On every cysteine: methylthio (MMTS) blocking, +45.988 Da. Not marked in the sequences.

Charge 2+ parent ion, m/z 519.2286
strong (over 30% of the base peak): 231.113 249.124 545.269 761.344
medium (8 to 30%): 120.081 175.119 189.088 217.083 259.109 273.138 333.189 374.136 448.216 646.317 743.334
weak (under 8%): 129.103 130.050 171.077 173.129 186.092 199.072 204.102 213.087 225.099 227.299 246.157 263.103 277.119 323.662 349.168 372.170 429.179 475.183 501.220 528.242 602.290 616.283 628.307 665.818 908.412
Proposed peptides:
* EFDTPDSAR [firm]
PTMs: none
Molecular formula: C43H64N12O18
Calculated monoisotopic mass: 1036.4462 Da
Precursor mass error: -3.4 ppm
Bond coverage: 8 of 8
Protein match: Probable nucleolar protein 5-2 (NOP5-2, Q9MAB3)
Taxon: Arabidopsis thaliana
Order not fixed by the main ion series: none
Fragment annotation: 120.081 (imm. F); 175.119 (y1); 189.088 (internal DT-CO); 199.072 (internal DT-H2O); 213.087 (internal PD); 217.083 (internal DT); 246.157 (y2); 249.124 (a2); 259.109 (b2-H2O); 263.103 (internal FD); 273.138 (y5 2+); 277.119 (b2); 323.662 (y6 2+); 333.189 (y3); 372.170 (y7-H2O 2+); 374.136 (b3-H2O); 448.216 (y4); 475.183 (b4-H2O); 528.242 (y5-NH3); 545.269 (y5); 628.307 (y6-H2O); 646.317 (y6); 743.334 (y7-H2O); 761.344 (y7); 908.412 (y8)

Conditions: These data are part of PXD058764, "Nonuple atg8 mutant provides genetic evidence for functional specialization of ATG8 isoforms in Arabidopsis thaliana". Sample organism: Arabidopsis thaliana. The sample was digested using trypsin. Acquired on Orbitrap Exploris 480 with HCD.